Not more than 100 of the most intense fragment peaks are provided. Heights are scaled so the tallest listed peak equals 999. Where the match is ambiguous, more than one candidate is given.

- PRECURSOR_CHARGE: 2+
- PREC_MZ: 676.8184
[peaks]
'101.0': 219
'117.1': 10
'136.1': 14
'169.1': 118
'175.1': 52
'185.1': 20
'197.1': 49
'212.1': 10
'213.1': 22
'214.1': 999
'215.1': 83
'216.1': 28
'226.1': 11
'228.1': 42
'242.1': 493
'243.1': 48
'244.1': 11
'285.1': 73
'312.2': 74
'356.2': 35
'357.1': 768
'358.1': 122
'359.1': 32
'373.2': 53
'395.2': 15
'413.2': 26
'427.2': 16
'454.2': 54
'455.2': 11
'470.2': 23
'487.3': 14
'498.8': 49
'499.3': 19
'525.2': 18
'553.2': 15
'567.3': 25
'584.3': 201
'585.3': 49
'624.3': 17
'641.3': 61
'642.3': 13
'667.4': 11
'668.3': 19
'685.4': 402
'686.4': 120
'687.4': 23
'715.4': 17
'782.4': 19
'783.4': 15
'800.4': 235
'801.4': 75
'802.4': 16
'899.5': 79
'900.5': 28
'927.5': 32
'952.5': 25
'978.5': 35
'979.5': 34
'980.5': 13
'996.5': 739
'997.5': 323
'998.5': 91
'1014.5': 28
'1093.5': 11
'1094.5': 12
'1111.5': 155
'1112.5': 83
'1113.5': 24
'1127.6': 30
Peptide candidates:
#1 ELLPGQLDT(ph)MR [85%]
#2 KIDPVT(ph)MDPEK [10%]
Elemental formula: C54H94N15O21PS
Theoretical neutral mass: 1351.6207 Da
Error: +1.1 ppm
Matched intensity: 7%
Precursor neutral mass: 1351.622 Da
Order not fixed by the main ion series: E1-L3, P4-M10
Peak identities (first sequence): 584.3 = y4-H2O; 899.5 = y8-H3PO4; 373.2 = y6-H3PO4^2; 175.1 = y1; 356.2 = b3; 470.2 = y3-NH3; 802.4 = y7-H3PO4

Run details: Material from Homo sapiens was analysed. Sample conditions: strain: EndoC-betaH3; material: cell lysate immunoprecipitate; treatment: glucose 20 mM; extract: co-immunoprecipitation eluate, in-gel digest. MS2 resolution: low (0.5 m/z tolerance).